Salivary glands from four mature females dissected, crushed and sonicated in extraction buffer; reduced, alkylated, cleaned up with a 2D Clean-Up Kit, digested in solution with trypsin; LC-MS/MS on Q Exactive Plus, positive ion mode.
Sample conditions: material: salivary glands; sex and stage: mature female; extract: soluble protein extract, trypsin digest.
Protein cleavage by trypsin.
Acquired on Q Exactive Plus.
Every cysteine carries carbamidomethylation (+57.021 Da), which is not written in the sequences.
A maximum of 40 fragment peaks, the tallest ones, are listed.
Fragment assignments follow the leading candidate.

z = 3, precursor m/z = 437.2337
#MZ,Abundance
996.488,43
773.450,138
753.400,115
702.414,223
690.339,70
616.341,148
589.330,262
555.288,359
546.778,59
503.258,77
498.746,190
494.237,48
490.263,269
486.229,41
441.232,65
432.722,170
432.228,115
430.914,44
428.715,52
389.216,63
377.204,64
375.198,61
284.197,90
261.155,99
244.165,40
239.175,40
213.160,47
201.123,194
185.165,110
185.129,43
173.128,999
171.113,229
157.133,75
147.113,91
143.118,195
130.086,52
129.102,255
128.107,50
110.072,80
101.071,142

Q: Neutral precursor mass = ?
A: Neutral mass = 3 × (m/z − 1.00728) = 1308.679 Da.

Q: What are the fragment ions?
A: 147.113 is y1, 261.155 is y3, 375.198 is y4, 503.258 is y5, 616.341 is y6, 753.400 is y7, 377.204 is y7^2, 441.232 is y8^2, 996.488 is y9, 498.746 is y9^2, 555.288 is y10^2, 201.123 is b2, 129.102 is y1-18, 130.086 is y1-17, 486.229 is y5-17, 432.722 is y8-17^2, 546.778 is y10-17^2, 173.128 is a2, 185.165 is internal VI-28, 213.160 is internal VI, 494.237 is internal IDQH, 101.071 is immonium Q, 110.072 is immonium H

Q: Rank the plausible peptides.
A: TVIDQHLQNGGK
Confidence: very strong
Runners-up: none close

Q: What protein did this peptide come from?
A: Neuropeptide (NEZAVI_LOCUS7255, A0A9P0H8L7), residues 84 to 95.